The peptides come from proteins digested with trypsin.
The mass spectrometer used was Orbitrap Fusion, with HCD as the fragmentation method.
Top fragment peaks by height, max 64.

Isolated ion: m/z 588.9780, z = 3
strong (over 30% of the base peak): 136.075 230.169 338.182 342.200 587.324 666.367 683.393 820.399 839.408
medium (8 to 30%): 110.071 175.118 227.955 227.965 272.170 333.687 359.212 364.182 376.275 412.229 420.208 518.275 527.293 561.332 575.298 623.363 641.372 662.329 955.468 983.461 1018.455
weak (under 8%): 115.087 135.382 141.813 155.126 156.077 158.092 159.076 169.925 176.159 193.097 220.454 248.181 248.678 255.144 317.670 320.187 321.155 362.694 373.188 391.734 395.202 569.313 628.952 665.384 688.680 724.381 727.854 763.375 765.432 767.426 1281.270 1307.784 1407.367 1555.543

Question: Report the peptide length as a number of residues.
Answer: Residue count: 16.

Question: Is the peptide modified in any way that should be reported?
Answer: Yes, the following: a TMT 6/10/11-plex tag on the N-terminus.

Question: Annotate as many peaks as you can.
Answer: y1 = 175.118; y2 = 272.170; y6 = 683.393; y6^2 = 342.200; y7^2 = 391.734; b4 = 518.275; b5 = 575.298; b6 = 662.329; b7 = 763.375; b8 = 820.399; b9 = 983.461; y1-NH3 = 158.092; y2-NH3 = 255.144; y5-NH3 = 569.313; y6-H2O = 665.384; y6-NH3 = 666.367; y6-NH3^2 = 333.687; y7-NH3 = 765.432; a9 = 955.468; internal TG = 159.076; internal PTGR = 412.229; imm. Y = 136.075; cleaved tag = 230.169

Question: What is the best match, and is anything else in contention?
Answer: (+229.16)-SGSGGSTGYVPTGRPR
Confidence: confident, 99%

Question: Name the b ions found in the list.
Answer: b4, b5, b6, b7, b8 and b9.

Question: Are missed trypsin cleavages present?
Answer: No, none.